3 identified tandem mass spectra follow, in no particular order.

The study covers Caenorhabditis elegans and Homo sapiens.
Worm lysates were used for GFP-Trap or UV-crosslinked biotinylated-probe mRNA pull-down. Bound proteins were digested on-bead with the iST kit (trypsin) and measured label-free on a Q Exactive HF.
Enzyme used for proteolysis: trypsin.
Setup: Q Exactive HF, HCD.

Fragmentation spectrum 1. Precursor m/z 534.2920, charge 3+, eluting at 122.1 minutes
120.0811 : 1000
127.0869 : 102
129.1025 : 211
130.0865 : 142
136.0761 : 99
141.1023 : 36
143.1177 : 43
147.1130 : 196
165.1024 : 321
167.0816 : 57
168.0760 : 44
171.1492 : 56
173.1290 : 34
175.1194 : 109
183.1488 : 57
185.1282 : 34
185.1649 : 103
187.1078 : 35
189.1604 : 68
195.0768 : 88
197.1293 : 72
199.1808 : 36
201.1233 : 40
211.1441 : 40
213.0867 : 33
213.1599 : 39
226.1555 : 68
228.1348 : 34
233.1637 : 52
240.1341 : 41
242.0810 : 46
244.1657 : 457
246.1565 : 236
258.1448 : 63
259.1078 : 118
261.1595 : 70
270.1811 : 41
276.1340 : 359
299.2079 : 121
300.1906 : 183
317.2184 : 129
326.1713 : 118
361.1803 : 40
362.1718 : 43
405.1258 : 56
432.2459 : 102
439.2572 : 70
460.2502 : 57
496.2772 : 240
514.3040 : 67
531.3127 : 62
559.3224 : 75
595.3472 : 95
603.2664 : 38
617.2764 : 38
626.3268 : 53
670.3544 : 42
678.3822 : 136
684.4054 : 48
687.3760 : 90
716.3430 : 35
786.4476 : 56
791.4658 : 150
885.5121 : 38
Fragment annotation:
y1 +R 175.12
y2 +A 246.16
y3 +D 361.18
y4 +V 460.25
y5 +V 559.32
y6 +Q 687.38
y7 +V 786.45
y8 +V 885.51
b2 +VI 213.16
b6 617.28
b7 +V 716.34
y6-NH3 670.35
a2 185.16
a3 300.19
Proposed sequence: VIDSSDVVVQVVDAR (0.99)
Calculated mass: 1599.8468 Da | Precursor error: +4.6 ppm | Explained intensity: 17% | Protein match: Nucleolar GTP-binding protein 2 (ngp-1, Q9XXN4) | Protein positions: 228-242 | Neutral mass: 1599.854 Da

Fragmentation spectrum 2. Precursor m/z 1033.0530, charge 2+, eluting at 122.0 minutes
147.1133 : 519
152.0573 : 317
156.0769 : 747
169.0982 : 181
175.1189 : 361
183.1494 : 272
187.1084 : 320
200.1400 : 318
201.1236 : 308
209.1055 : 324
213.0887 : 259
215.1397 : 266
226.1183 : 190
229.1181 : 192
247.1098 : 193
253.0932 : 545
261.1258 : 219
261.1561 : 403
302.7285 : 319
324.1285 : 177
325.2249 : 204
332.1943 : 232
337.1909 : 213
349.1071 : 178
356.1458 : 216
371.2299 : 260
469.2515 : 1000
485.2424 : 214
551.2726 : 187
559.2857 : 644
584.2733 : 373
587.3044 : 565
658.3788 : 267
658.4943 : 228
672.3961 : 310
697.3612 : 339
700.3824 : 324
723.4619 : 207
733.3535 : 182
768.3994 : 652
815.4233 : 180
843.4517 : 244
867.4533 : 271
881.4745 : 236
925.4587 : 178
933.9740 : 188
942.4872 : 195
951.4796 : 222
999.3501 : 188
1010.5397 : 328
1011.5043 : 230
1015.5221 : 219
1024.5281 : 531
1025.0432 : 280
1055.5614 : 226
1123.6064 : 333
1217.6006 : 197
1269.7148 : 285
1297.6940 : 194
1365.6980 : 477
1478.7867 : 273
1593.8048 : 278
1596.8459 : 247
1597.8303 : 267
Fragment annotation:
y1 +K 147.11
y2 +N 261.16
y3 +A 332.19
y4 +H 469.25
y5 +D 584.27
y6 +L 697.36
y7 +A 768.40
y8 +I 881.47
y9 +E 1010.54
y10 +L 1123.61
y12 +NQ 1365.70
y13 +I 1478.79
y14 +D 1593.80
b3 +KLE 371.23
b5 +TD 587.30
b6 +I 700.38
b8 +NQ 942.49
b9 +L 1055.56
b11 +EI 1297.69
b14 +ALD 1596.85
b15²⁺ +H 867.45
b8-NH3 925.46
b17-NH3²⁺ 951.48
a6 672.40
p-NH3²⁺ 1024.53
int(DI-CO) 201.12
int(DI) 229.12
int(DH) 253.09
int(DHA) 324.13
Proposed sequence: KLETDINQLEIALDHANK (0.99)
Calculated mass: 2064.0851 Da | Precursor error: +3.1 ppm | Explained intensity: 52% | Protein match: Myosin-1 (myo-1, P02567) | Protein positions: 1624-1641 | Neutral mass: 2064.091 Da

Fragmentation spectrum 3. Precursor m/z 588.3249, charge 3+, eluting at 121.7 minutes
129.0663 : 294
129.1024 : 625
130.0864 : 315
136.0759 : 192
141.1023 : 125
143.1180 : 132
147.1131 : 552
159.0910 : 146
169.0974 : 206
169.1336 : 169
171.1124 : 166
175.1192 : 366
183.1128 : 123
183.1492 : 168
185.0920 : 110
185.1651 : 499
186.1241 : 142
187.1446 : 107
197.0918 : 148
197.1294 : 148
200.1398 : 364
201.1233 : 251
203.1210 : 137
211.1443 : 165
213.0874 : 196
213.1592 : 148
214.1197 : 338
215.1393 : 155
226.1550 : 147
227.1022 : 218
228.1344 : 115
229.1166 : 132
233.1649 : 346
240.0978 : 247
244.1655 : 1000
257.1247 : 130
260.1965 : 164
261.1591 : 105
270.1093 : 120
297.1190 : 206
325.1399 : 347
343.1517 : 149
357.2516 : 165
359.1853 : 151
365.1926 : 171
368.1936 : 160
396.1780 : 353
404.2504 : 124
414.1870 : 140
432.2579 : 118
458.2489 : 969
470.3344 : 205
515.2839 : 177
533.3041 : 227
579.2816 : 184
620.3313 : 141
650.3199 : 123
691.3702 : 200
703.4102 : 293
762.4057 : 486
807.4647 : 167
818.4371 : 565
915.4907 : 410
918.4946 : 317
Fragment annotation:
y1 +K 147.11
y2 +P 244.17
y3 +L 357.25
y4 +L 470.33
y9²⁺ 515.28
b2 +VN 214.12
y1-H2O 129.10
y1-NH3 130.09
y2-H2O 226.16
b2-NH3 197.09
b7-NH3²⁺ 359.19
a2 186.12
int(VQH) 365.19
Proposed sequence: VNVQHVGVDDMVLLPK (0.90)
Calculated mass: 1761.9447 Da | Precursor error: +4.6 ppm | Explained intensity: 26% | Protein match: Unconventional myosin-Ie (hum-1, Q19901) | Protein positions: 9-24 | Neutral mass: 1761.953 Da